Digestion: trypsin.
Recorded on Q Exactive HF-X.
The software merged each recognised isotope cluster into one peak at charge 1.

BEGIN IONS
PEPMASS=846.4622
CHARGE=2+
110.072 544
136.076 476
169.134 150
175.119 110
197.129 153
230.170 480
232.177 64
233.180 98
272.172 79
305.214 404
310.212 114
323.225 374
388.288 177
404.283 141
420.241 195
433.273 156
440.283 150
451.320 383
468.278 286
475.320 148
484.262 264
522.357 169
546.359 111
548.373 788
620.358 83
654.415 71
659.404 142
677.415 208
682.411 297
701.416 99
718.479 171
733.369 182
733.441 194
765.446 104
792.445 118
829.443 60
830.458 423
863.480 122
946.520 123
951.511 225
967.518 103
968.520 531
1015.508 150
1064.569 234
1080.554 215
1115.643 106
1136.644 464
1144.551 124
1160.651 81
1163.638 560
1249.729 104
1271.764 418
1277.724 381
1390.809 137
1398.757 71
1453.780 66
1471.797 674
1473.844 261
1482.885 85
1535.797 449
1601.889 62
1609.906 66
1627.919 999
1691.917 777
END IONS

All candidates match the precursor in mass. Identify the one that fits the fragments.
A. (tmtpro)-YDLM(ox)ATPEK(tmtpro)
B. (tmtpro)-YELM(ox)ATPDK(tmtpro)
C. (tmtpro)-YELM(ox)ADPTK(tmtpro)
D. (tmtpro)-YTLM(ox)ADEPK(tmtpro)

Answer: D

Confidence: high
Marked peaks:
548.373: y2+
1691.917: precursor+
136.076: imm. Y
305.214: tag ion
451.320: y1+
682.411: b3+
468.278: b1+
951.511: b6-CH4SO+
1080.554: b7-CH4SO+
677.415: y3+
1015.508: b6+
440.283: a1+
659.404: y3-H2O+
1144.551: b7+
946.520: y6-CH4SO+
863.480: y5+
792.445: y4+
765.446: b4-CH4SO+
1160.651: y8-CH4SO+
654.415: a3+
829.443: b4+